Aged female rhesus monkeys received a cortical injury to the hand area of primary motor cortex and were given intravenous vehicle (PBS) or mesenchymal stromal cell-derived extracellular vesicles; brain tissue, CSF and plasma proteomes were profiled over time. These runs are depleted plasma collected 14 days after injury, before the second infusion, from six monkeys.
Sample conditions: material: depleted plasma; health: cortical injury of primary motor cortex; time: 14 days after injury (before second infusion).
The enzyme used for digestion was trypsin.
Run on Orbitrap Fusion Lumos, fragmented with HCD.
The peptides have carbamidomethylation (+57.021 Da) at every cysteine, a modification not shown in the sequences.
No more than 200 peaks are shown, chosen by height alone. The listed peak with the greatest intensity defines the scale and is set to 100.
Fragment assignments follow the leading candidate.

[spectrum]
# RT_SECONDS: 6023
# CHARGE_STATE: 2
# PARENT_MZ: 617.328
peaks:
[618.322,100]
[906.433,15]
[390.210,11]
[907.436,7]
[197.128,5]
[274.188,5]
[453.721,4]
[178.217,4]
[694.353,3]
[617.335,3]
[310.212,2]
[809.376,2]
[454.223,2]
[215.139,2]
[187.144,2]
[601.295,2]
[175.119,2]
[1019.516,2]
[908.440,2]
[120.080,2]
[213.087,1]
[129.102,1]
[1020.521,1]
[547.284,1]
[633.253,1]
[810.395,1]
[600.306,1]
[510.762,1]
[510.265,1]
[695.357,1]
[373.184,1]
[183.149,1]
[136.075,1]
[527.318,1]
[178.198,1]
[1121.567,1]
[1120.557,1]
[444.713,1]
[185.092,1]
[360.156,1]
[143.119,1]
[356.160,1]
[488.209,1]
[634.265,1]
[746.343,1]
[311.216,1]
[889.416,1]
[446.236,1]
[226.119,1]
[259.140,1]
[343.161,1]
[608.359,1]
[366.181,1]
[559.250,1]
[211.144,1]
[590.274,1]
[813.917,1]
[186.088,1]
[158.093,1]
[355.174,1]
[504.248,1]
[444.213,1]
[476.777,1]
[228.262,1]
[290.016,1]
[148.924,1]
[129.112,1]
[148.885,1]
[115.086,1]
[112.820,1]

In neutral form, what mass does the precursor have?
M = (m/z − 1.00728) × 2 = 1232.641 Da.

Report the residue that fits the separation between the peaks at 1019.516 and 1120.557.
The spacing comes out at 101.041. That corresponds to threonine (T), residue mass 101.048.

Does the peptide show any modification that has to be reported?
No, there is none to report.

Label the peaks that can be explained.
175.12 → y1 +R
274.19 → y2 +V
446.24 → y4 +GD
547.28 → y5 +T
694.35 → y6 +F
809.38 → y7 +D
906.43 → y8 +P
453.72 → y8 2+
1019.52 → y9 +L
510.27 → y9 2+
1120.56 → y10 +T
215.14 → b2 +IT
158.09 → y1-NH3
444.71 → y8-H2O 2+
197.13 → b2-H2O
310.21 → b3-H2O
187.14 → a2
183.15 → internal LP-CO
185.09 → internal PD-CO
211.14 → internal LP
213.09 → internal PD
360.16 → internal PDF
633.25 → internal PDFTGD
120.08 → F immonium
311.22 → b3-H2O isotope
454.22 → y8 2+ isotope
510.76 → y9 2+ isotope
695.36 → y6 isotope
907.44 → y8 isotope
908.44 → y8 2nd isotope
1020.52 → y9 isotope
1121.57 → y10 isotope

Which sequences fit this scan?
ITLPDFTGDVR (0.99)